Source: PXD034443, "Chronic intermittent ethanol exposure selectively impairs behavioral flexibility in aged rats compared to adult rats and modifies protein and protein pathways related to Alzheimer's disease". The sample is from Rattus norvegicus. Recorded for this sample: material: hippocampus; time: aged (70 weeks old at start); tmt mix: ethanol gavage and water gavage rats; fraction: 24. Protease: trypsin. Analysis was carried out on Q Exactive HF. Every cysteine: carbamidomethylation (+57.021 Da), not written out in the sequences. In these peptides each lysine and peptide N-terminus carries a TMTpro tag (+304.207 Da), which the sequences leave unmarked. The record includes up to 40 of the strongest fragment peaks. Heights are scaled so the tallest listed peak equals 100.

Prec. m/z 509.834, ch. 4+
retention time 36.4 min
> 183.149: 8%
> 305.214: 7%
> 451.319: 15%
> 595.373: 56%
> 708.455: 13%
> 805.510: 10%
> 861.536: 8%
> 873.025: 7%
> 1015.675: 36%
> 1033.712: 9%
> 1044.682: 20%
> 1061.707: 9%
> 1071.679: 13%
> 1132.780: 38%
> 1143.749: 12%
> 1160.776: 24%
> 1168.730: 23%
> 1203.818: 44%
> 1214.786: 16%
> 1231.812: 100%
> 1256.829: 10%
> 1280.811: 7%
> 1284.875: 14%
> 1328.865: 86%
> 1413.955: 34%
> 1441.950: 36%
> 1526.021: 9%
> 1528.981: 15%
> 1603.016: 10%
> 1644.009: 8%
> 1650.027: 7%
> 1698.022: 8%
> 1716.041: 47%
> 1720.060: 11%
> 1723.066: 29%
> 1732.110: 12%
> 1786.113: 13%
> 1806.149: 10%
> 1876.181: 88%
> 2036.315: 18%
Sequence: KRPAVAPLSGK 0.99
Calculated monoisotopic mass: 2035.3088 Da
Share of listed intensity explained: 60%
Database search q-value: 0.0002
Neutral mass: 2035.307 Da
Annotated peaks: {"305.214": "whole tag", "451.319": "y1+", "595.373": "y3+", "708.455": "y4+", "805.510": "y5+", "1033.712": "a4+", "1044.682": "b4-NH3+", "1061.707": "b4+", "1132.780": "a5+", "1143.749": "b5-NH3+", "1160.776": "b5+", "1203.818": "a6+", "1214.786": "b6-NH3+", "1231.812": "b6+", "1328.865": "b7+", "1413.955": "a8+", "1441.950": "b8+", "1528.981": "b9+", "2036.315": "prec+"}